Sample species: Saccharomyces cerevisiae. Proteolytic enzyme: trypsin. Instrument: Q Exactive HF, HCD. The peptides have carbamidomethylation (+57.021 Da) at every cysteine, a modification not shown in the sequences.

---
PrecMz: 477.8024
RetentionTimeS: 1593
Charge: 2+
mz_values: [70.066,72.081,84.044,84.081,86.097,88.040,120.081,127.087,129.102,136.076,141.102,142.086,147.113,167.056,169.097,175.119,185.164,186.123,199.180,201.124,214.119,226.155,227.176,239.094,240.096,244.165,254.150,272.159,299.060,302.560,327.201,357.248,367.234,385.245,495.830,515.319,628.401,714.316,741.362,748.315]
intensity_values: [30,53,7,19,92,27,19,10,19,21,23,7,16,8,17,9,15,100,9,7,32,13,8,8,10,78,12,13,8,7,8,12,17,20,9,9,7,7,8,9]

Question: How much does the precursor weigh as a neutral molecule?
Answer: Result 953.590 Da; calc: (m/z − 1.00728) × 2.

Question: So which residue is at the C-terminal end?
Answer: K (lysine).

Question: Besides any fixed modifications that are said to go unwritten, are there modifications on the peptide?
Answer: No reportable modification.

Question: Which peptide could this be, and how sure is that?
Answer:
- NVILSAIPK	0.99

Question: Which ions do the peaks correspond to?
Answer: 147.113 = y1; 244.165 = y2; 357.248 = y3; 515.319 = y5; 628.401 = y6; 214.119 = b2; 327.201 = b3; 129.102 = y1-H2O; 226.155 = y2-H2O; 186.123 = a2; 199.180 = int(IL-CO); 201.124 = int(LS); 227.176 = int(IL); 254.150 = int(LSA-H2O); 272.159 = int(LSA); 385.245 = int(ILSA); 70.066 = immonium P; 72.081 = immonium V; 84.081 = immonium K-NH3; 86.097 = immonium L/I